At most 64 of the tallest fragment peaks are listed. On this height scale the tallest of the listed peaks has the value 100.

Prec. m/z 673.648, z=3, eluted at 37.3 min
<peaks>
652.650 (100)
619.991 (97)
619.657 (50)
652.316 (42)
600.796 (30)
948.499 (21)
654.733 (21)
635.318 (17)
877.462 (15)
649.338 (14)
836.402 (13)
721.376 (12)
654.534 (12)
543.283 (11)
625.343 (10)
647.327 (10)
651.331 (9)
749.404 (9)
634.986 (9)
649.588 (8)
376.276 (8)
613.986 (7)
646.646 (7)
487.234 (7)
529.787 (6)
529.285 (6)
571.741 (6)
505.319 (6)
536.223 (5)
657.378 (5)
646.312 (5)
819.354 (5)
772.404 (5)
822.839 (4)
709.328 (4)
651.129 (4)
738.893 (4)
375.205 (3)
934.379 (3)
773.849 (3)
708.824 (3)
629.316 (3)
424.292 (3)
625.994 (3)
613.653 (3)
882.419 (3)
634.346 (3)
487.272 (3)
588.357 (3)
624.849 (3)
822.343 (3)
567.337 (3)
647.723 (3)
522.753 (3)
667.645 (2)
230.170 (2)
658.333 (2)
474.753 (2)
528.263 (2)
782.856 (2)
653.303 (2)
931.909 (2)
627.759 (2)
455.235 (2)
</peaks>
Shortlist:
1) [+229.1629]-EQYVQAHDS[+79.9663]M[+15.9949]EK[+229.1629] | 0.99
Modifications: a TMT 6/10/11-plex tag on the N-terminus, phosphorylation on S9, oxidation on M10 and a TMT 6/10/11-plex tag on K12 | Calculated mass: 2017.9222 Da | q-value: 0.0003 | Residues the ladder does not order: E1-Q2, Y3-V4, S9-M10
Assigned peaks:
376.276	y(1)
505.319	y(2)
819.354	y(4)
934.379	y(5)
536.223	y(6)^2
571.741	y(7)^2
487.272	b(2)
749.404	b(4)
877.462	b(5)
948.499	b(6)
543.283	b(7)^2
600.796	b(8)^2
588.357	y(3)-64
634.346	y(3)-18
721.376	y(4)-98
836.402	y(5)-98
487.234	y(6)-98^2
522.753	y(7)-98^2
708.824	b(10)-98^2
652.316	precursor-64^3
667.645	precursor-18^3
230.170	cleaved tag
709.328	b(10)-98^2 13C

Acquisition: The specimen is from Plasmodium falciparum 3D7. Experimental condition: strain: 3D7 DiCre PP7-HA:loxP; material: schizonts (saponin-lysed parasite pellet); medium: RPMI 1640 with Albumax II in human erythrocytes; extract: SMOAC phosphopeptide enrichment, basic reversed-phase fractionation; tmt channels: vehicle (DMSO) vs rapamycin-induced PP7 disruption, 5 each; fraction: fraction 4. Protease used: trypsin. How were the spectra acquired? On Orbitrap Eclipse, using CID.